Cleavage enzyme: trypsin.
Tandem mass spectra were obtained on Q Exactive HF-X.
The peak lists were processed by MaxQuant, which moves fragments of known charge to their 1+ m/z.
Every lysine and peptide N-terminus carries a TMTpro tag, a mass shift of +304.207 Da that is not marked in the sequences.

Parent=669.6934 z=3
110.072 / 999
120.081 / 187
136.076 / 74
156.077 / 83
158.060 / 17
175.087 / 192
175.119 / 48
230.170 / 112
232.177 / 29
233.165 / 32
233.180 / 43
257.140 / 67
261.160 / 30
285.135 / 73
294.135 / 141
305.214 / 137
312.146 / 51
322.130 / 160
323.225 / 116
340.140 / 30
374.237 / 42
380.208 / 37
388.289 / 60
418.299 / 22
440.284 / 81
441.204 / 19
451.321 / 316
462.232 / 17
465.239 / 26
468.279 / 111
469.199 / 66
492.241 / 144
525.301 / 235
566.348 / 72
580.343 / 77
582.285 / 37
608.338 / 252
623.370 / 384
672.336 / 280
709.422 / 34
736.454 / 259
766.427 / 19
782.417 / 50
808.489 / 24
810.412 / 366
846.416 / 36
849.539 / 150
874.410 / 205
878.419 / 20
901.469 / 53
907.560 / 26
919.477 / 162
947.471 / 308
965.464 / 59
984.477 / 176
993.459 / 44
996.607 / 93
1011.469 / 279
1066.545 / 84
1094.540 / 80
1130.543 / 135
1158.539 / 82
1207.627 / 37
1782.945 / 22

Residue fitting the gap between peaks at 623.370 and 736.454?
That is a gap of 113.084, so it matches leucine or isoleucine (L/I) (residue mass 113.084).

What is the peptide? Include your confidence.
1) YGM[+15.9949]W[+15.9949]HFLLGDK [90%]

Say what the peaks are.
mz,ion
451.32,y1
566.35,y2
623.37,y3
736.45,y4
849.54,y5
996.61,y6
468.28,b1
525.30,b2
672.34,b3
874.41,b4
1011.47,b5
1158.54,b6
608.34,b3-CH4SO
810.41,b4-CH4SO
947.47,b5-CH4SO
993.46,b5-H2O
1094.54,b6-CH4SO
1207.63,b7-CH4SO
440.28,a1
846.42,a4
1130.54,a6
233.17,internal-FL-CO
257.14,internal-HF-CO
261.16,internal-FL
285.14,internal-HF
312.15,internal-W[+15.9949]H-CO
340.14,internal-W[+15.9949]H
110.07,immonium H
120.08,immonium F
136.08,immonium Y
305.21,tag ion

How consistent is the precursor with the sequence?
Using the theoretical m/z of 669.6933, one obtains an error of +0.1 ppm.